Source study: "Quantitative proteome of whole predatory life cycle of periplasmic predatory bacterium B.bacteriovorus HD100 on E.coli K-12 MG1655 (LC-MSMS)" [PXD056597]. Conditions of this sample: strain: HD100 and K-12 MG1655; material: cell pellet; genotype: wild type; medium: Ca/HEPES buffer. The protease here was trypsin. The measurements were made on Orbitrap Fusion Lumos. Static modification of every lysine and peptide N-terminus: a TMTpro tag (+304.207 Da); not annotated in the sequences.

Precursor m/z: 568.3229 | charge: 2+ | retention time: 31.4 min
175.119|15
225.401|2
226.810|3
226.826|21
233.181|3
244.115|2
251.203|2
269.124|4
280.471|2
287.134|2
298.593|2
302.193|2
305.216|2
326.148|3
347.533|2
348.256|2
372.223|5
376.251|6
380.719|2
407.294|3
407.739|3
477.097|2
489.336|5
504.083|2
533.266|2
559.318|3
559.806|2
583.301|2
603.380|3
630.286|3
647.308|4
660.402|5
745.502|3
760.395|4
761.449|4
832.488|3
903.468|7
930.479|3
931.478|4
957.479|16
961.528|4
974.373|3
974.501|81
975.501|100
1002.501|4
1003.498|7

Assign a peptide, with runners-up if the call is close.
  AINGTAER (99%)

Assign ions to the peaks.
175.119 y1; 287.134 y2-NH3; 305.216 whole tag; 348.256 a1; 376.251 b1; 489.336 b2; 533.266 y5; 559.318 prec-H2O++; 559.806 prec-NH3++; 603.380 b3; 630.286 y6-NH3; 647.308 y6; 660.402 b4; 760.395 y7; 761.449 b5; 832.488 b6; 961.528 b7

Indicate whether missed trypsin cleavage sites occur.
No.